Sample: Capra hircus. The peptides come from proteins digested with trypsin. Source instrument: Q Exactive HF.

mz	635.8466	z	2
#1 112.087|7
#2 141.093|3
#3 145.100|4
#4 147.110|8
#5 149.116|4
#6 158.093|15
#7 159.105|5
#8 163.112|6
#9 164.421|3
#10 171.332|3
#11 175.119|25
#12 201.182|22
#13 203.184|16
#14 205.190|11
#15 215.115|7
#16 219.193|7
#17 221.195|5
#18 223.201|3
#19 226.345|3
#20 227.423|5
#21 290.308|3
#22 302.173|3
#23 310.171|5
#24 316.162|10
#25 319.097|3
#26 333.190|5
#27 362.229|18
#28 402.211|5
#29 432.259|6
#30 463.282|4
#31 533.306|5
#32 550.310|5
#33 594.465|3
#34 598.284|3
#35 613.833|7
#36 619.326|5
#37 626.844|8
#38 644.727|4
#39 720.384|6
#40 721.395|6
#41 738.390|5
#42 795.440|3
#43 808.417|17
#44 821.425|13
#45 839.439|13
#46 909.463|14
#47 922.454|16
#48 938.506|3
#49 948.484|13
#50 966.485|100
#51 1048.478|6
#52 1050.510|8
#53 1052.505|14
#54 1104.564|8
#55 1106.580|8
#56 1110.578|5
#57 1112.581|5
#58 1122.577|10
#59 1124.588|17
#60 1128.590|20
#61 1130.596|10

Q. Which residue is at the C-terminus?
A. That is arginine (R).

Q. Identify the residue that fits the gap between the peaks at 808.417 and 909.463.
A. Between the peaks lies a gap of 101.046, matching threonine (T), for which the residue mass is 101.048.

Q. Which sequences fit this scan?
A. [iTRAQ8plex]-GTSSTTVTGR [almost certain]

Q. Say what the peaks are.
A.
175.119,y1
333.190,y3
432.259,y4
533.306,y5
721.395,y7
808.417,y8
909.463,y9
362.229,b1
463.282,b2
550.310,b3
738.390,b5
839.439,b6
938.506,b7
158.093,y1-NH3
215.115,y2-NH3
316.162,y3-NH3
619.326,b4-H2O
720.384,b5-H2O
821.425,b6-H2O
626.844,prec-H2O++
302.173,internal TTV
112.087,imm R-NH3

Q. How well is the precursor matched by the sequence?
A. The deviation from the calculated m/z of 635.8489 is -3.5 ppm.